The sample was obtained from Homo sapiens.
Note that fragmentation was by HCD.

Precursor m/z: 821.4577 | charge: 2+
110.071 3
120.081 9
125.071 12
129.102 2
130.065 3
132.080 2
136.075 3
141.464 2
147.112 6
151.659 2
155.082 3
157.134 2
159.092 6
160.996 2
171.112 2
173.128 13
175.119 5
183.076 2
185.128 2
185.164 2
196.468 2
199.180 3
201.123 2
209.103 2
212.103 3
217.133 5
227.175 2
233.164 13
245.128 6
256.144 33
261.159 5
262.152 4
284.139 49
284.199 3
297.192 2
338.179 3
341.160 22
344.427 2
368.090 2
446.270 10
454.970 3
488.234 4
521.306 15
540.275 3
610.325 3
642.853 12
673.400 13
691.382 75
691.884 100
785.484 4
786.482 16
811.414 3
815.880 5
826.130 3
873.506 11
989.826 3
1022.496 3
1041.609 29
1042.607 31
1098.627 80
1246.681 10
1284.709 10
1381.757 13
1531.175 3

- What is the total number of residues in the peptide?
  Residues: 15.

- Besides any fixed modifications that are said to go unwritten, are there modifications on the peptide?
  The answer is no.

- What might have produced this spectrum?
  FIPWGPASIQVALSR
Probability correct: 99%
Alternatives: n/a

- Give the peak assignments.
  * 175.119 = y1
* 262.152 = y2
* 446.270 = y4
* 673.400 = y6
* 786.482 = y7
* 873.506 = y8
* 1041.609 = y10
* 521.306 = y10^2
* 1098.627 = y11
* 1284.709 = y12
* 642.853 = y12^2
* 1381.757 = y13
* 691.382 = y13^2
* 261.159 = b2
* 245.128 = y2-17
* 233.164 = a2
* 155.082 = internal GP
* 157.134 = internal AL-28
* 171.112 = internal VA
* 173.128 = internal SI-28
* 185.128 = internal AL
* 201.123 = internal SI
* 256.144 = internal PW-28
* 284.139 = internal PW
* 284.199 = internal VAL
* 341.160 = internal PWG
* 120.081 = immonium F
* 159.092 = immonium W
* 691.884 = y13^2 isotope
* 1042.607 = y10 isotope

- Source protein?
  Tubulin gamma-2 chain (TUBG2, Q9NRH3), residues 348 to 362; it is shared, with other genes numbering 1.